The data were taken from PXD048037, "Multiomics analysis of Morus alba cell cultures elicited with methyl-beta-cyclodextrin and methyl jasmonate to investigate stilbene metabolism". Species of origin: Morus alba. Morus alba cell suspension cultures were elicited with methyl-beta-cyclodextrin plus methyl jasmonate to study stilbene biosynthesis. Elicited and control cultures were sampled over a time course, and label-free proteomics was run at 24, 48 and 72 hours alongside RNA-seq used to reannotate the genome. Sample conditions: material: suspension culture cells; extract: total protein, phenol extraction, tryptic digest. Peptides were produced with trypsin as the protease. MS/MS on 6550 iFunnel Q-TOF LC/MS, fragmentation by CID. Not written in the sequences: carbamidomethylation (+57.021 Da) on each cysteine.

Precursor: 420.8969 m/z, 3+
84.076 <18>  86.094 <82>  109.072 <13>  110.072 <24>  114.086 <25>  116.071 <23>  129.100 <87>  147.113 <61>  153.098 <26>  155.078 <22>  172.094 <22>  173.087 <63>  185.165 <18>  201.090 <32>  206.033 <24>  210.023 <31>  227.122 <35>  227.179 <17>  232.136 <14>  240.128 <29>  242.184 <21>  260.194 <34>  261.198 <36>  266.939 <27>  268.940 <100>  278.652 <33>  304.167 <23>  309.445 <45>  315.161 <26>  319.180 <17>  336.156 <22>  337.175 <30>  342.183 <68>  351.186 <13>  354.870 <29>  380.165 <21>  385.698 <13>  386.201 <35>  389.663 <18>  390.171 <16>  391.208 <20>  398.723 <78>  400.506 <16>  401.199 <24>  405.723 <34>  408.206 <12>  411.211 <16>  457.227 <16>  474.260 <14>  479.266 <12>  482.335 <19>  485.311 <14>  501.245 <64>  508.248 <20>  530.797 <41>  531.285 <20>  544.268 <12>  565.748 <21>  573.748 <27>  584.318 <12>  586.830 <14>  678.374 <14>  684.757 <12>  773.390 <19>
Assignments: y1 +K = 147.113; y2 +I = 260.194; y7^2 = 405.723; y8^2 +H = 474.260; y9^2 +L = 530.797; b2 +AE = 201.090; b7^2 = 408.206; b9^2 +AD = 501.245; y2-H2O = 242.184; int ELHQ = 508.248; immonium L/I = 86.094; immonium H = 110.072
Likeliest peptide: AELHQVHADIK (95%)
Monoisotopic mass: 1259.6622 Da
Precursor error: +5.3 ppm
Intensity explained: 24%
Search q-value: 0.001
From protein: Protein FLX-like 1 (L484_017501, W9R1J6)
Protein positions: 134-144
Measured neutral mass: 1259.669 Da